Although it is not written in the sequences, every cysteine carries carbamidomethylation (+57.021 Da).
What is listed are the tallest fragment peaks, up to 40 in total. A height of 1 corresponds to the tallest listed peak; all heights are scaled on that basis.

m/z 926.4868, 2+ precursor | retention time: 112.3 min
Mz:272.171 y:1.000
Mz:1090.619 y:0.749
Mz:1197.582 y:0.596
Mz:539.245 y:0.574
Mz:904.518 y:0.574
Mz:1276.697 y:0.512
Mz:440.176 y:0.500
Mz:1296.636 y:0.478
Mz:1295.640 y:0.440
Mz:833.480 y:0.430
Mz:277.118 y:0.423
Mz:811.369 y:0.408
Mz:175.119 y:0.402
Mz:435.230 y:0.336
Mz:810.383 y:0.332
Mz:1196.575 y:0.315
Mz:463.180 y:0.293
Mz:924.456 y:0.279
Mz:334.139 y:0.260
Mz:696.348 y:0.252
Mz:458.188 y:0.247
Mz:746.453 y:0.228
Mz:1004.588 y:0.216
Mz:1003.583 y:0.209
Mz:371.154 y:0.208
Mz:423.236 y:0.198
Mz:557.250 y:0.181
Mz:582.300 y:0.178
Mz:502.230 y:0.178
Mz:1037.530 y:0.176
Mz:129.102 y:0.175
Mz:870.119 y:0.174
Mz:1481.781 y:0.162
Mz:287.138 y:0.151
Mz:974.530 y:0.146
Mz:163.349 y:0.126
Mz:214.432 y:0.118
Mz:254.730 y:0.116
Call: DAFELWSVASPLIFTR
Estimated probability: 99%
Elemental formula: C88H130N20O24
Matched intensity: 33%
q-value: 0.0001
Protein: Neutrophil collagenase (MMP8, P22894)
Protein's organism: Homo sapiens
Neutral mass: 1850.959 Da
Order taken from the database: D1-F3, P11-I13, F14-T15
Ions assigned:
y1	175.12
b3	334.14
y3	423.24
b4	463.18
y6	746.45
y7	833.48
y8	904.52
y9	1003.58
y9 M+1	1004.59
y10	1090.62
y11	1276.70

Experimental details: Derived from Homo sapiens. Experimental condition: material: wound fluid; clinical group: fingertip amputation wound; treatment: silicone finger cap. Enzymatic digestion was performed using trypsin. The experiment used Q Exactive HF as its mass spectrometer.